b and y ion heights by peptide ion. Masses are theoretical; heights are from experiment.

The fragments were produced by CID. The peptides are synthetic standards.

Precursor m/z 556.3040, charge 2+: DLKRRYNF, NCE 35
    335.211: 10 b5²⁺
    378.201: 20 y5²⁺
    416.743: 110 b6²⁺
    442.248: 30 y6²⁺
    443.193: 10 y3
    473.764: 350 b7²⁺
    498.791: 999 y7²⁺
    513.314: 10 b4
    599.294: 30 y4
    669.415: 10 b5

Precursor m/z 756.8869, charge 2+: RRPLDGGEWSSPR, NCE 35
    272.172: 42 y2
    313.210: 74 b2
    359.204: 32 y3
    381.182: 21 y6²⁺
    409.693: 11 y7²⁺
    441.233: 21 b8²⁺
    446.236: 11 y4
    523.346: 53 b4
    552.259: 21 y10²⁺
    577.789: 53 b10²⁺
    600.786: 42 y11²⁺
    621.305: 244 b11²⁺
    632.315: 330 y5
    638.373: 701 b5
    669.831: 712 b12²⁺
    678.836: 829 y12²⁺
    695.395: 74 b6
    875.401: 999 y8
    881.459: 96 b8
    990.428: 32 y9
    1067.538: 21 b9
    1154.570: 11 b10
    1200.564: 159 y11
    1241.602: 21 b11
    1338.655: 53 b12
    1356.666: 21 y12

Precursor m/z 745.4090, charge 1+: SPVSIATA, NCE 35
    284.160: 110 b3
    371.193: 180 b4
    462.256: 70 y5
    484.277: 330 b5
    555.314: 999 b6
    561.324: 20 y6
    656.361: 709 b7
    658.377: 10 y7

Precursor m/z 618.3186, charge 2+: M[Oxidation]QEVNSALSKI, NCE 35
    260.197: 344 y2
    276.101: 419 b2
    347.229: 719 y3
    366.716: 21 y7²⁺
    405.144: 516 b3
    460.313: 462 y4
    504.212: 419 b4
    531.350: 236 y5
    544.801: 43 y10²⁺
    552.771: 322 b10²⁺
    705.287: 118 b6
    732.425: 827 y7
    776.324: 226 b7
    831.493: 978 y8
    889.408: 591 b8
    960.536: 999 y9
    976.440: 623 b9
    1088.595: 54 y10
    1104.535: 43 b10

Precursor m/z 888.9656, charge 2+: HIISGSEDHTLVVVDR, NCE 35
    364.234: 111 b3
    389.214: 166 y3
    488.283: 333 y4
    508.288: 278 b5
    527.288: 111 y9²⁺
    587.351: 222 y5
    591.809: 111 y10²⁺
    595.320: 111 b6
    645.328: 55 b12²⁺
    663.836: 55 y12²⁺
    694.862: 55 b13²⁺
    700.435: 222 y6
    707.352: 166 y13²⁺
    724.362: 278 b7
    744.396: 55 b14²⁺
    763.894: 833 y14²⁺
    801.483: 611 y7
    820.436: 444 y15²⁺
    839.389: 333 b8
    938.542: 555 y8
    976.448: 222 b9
    1053.569: 166 y9
    1077.496: 55 b10
    1182.611: 111 y10
    1190.580: 166 b11
    1269.643: 166 y11
    1289.648: 222 b12
    1326.665: 278 y12
    1388.717: 222 b13
    1413.697: 611 y13
    1487.785: 55 b14
    1526.781: 999 y14
    1602.812: 222 b15
    1639.865: 278 y15

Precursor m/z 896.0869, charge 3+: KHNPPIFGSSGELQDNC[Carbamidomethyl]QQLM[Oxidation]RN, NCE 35
    266.161: 21 b2
    289.162: 128 y2
    380.204: 159 b3
    417.735: 21 b7²⁺
    436.197: 266 y3
    477.257: 21 b4
    483.218: 32 y7²⁺
    489.761: 21 b9²⁺
    533.277: 43 b10²⁺
    540.240: 43 y8²⁺
    549.281: 351 y4
    561.788: 32 b11²⁺
    597.753: 53 y9²⁺
    626.309: 181 b12²⁺
    661.782: 96 y10²⁺
    677.340: 319 y5
    682.852: 563 b13²⁺
    687.394: 191 b6
    718.324: 159 y11²⁺
    746.881: 797 b14²⁺
    782.846: 43 y12²⁺
    804.394: 744 b15²⁺
    805.398: 414 y6
    811.357: 106 y13²⁺
    834.462: 213 b7
    854.872: 96 y14²⁺
    861.416: 393 b16²⁺
    926.899: 128 y16²⁺
    941.431: 361 b17²⁺
    965.429: 234 y7
    978.516: 85 b9
    1000.433: 234 y17²⁺
    1005.460: 617 b18²⁺
    1056.975: 32 y18²⁺
    1065.548: 85 b10
    1069.490: 787 b19²⁺
    1079.472: 404 y8
    1105.502: 53 y19²⁺
    1122.569: 170 b11
    1126.032: 925 b20²⁺
    1154.028: 999 y20²⁺
    1194.499: 468 y9
    1199.549: 808 b21²⁺
    1211.050: 298 y21²⁺
    1251.612: 170 b12
    1277.600: 43 b22²⁺
    1279.579: 64 y22²⁺
    1322.558: 191 y10
    1364.696: 149 b13
    1435.642: 53 y11
    1492.754: 53 b14
    1607.781: 32 b15
    1621.706: 11 y13
    1721.824: 21 b16

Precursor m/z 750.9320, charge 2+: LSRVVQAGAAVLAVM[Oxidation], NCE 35
    265.122: 284 y2
    336.159: 221 y3
    357.224: 42 b3
    441.761: 11 b9²⁺
    449.243: 421 y4
    456.293: 63 b4
    477.280: 32 b10²⁺
    526.814: 84 b11²⁺
    548.311: 210 y5
    555.361: 389 b5
    583.356: 473 b12²⁺
    618.875: 95 b13²⁺
    619.348: 999 y6
    650.874: 53 y13²⁺
    668.409: 337 b14²⁺
    683.420: 200 b6
    690.385: 32 y7
    694.390: 53 y14²⁺
    811.478: 42 b8
    818.444: 84 y9
    882.516: 200 b9
    946.503: 105 y10
    953.553: 200 b10
    1045.571: 53 y11
    1052.621: 463 b11
    1165.705: 273 b12
    1236.742: 147 b13
    1335.811: 53 b14